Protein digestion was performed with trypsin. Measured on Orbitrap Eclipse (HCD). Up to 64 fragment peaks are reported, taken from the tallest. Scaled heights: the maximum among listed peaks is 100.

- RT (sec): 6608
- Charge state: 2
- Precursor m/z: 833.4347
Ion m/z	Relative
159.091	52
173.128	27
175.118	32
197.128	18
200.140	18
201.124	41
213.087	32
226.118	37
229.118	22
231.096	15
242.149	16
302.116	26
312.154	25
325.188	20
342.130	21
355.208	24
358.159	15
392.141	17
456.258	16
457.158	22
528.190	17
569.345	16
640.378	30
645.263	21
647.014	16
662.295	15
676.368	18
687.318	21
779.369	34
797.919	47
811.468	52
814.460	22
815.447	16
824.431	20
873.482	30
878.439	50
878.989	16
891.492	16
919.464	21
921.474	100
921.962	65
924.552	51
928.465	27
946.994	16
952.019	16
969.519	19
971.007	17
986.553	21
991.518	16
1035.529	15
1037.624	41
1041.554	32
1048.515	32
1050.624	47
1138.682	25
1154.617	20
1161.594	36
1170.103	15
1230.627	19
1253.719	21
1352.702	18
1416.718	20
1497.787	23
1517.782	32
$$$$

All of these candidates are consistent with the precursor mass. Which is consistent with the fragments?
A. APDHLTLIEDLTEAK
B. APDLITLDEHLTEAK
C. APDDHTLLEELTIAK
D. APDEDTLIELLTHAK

It is D, APDEDTLIELLTHAK.

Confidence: 99%
Ion assignments: 811.468 y7; 924.552 y8; 797.919 y14²⁺; 201.124 y2-NH3; 1037.624 y9; 1138.682 y10; 355.208 y3; 1497.787 y13; 457.158 int. PDED; 1253.719 y11; 342.130 int. PDE; 824.431 prec-H2O²⁺; 200.140 y2-H2O; 528.190 b5; 569.345 y5; 456.258 y4